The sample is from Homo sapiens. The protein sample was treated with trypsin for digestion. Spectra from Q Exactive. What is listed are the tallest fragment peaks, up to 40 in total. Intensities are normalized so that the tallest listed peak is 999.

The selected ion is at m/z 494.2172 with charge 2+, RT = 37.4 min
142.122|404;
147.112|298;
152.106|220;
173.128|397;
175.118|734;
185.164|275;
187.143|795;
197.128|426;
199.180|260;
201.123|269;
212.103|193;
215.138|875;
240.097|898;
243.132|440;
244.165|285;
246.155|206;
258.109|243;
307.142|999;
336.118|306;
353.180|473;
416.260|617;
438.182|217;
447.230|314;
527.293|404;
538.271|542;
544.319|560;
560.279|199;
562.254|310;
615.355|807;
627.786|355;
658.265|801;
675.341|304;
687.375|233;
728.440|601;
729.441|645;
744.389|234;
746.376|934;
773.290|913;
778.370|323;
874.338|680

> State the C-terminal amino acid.
K (lysine).

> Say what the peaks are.
147.112 y1 +K, 307.142 y2 +C[Carbamidomethyl], 438.182 y3 +M, 658.265 y5 +YG, 773.290 y6 +D, 874.338 y7 +T, 215.138 b2 +LT, 197.128 b2-18, 187.143 a2, 336.118 internal DYG

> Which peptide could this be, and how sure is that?
LTDYGMC[Carbamidomethyl]K (confidence 0.98)

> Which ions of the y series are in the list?
y1, y2, y3, y5, y6 and y7.

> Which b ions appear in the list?
b2.

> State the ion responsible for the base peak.
At m/z 307.142: y2, corresponding to the last 2 residues (CK), charge 1+.